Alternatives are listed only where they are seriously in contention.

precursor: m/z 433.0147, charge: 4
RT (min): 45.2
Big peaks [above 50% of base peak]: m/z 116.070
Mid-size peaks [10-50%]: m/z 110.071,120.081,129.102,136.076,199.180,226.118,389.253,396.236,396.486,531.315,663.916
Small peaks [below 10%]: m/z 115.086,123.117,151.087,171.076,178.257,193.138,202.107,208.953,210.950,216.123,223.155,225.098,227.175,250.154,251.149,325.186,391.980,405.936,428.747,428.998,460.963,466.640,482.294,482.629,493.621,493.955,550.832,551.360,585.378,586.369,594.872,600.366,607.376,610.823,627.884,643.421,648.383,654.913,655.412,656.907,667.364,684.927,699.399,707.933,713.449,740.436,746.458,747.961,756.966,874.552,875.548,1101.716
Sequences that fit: {"LLVRYTKKVPQVSTP": "firm"}
Mods: none; Formula: C80H137N21O21; Bonds covered: 8 of 14; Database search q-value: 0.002; Protein match: Albumin (ALB, P02768); Residues: 431-445; Neutral mass: 1728.030 Da
Assignments: 116.070 y1 | 136.076 imm. Y | 199.180 a2 | 227.175 b2 | 325.186 VPQ internal | 551.360 b9^2 | 654.913 b11-18^2 | 663.916 b11^2 | 713.449 b12^2 | 746.458 b6 | 747.961 b13-18^2 | 756.966 b13^2 | 874.552 b7 | 875.548 b7 13C | 1101.716 b9

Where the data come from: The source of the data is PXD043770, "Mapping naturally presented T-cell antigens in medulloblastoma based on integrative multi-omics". Sample origin: Homo sapiens. Immunopeptidomics atlas of medulloblastoma: HLA class I and class II peptides were immunoprecipitated from tumors of patients and sequenced by LC-MS/MS to find tumor-associated antigens, compared against a benign immunopeptidome database and integrated with transcriptomic and epigenetic data. Each tumor gives HLA class I and, for some, class II eluates, often with repeated injections. Conditions of this sample: material: brain tumor tissue; clinical group: medulloblastoma; extract: HLA class II immunoprecipitation (Tü39 and L243). Sample preparation did not include digestion with a protease. The measurements used Orbitrap Fusion Lumos as the mass spectrometer and HCD for fragmentation.